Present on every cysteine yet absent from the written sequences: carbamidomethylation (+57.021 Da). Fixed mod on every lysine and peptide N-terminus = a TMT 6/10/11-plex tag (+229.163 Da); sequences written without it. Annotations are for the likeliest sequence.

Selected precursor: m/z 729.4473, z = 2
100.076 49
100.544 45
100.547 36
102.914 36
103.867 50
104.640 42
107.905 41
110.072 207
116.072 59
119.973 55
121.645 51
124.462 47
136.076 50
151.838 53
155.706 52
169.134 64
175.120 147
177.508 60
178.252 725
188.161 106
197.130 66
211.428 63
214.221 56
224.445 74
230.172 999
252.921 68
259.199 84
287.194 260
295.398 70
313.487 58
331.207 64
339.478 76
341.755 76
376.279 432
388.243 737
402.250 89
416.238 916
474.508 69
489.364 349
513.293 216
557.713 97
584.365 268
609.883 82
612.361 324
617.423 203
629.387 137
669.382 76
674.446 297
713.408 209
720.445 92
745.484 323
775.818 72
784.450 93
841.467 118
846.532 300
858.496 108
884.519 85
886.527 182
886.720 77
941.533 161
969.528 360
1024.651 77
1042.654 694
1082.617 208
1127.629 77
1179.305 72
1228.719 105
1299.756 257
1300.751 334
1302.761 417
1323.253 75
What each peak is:
- 376.279: y1
- 489.364: y2
- 617.423: y3
- 674.446: y4
- 745.484: y5
- 846.532: y6
- 1042.654: y8
- 287.194: b1
- 416.238: b2
- 513.293: b3
- 612.361: b4
- 713.408: b5
- 784.450: b6
- 841.467: b7
- 969.528: b8
- 1082.617: b9
- 1024.651: y8-H2O
- 259.199: a1
- 388.243: a2
- 584.365: a4
- 941.533: a8
- 720.445: parent-H2O^2
- 169.134: int PV-CO
- 197.130: int PV
- 230.172: intact tag
Likeliest peptide: GEPVTAGQLK
P(correct): 0.99
PTMs: only the fixed ones | Explained intensity: 61% | Bonds covered: 9 of 9 | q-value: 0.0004 | Protein match: Formate--tetrahydrofolate ligase 2 (fhs2, Q24ZZ8) | Organism: Desulfitobacterium hafniense | Neutral mass: 1456.880 Da | Order taken from the database: none

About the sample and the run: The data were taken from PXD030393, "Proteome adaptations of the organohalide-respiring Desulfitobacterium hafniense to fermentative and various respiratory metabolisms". The sample under study is from Desulfitobacterium hafniense DCB-2. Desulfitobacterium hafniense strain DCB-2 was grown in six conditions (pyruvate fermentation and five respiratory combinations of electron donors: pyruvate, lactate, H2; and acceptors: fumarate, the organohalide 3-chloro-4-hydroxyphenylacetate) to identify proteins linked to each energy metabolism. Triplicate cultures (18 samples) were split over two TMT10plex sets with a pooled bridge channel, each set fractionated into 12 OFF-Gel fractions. The proteins underwent trypsin digestion. Precursors were fragmented using HCD; instrument: Orbitrap Fusion Lumos.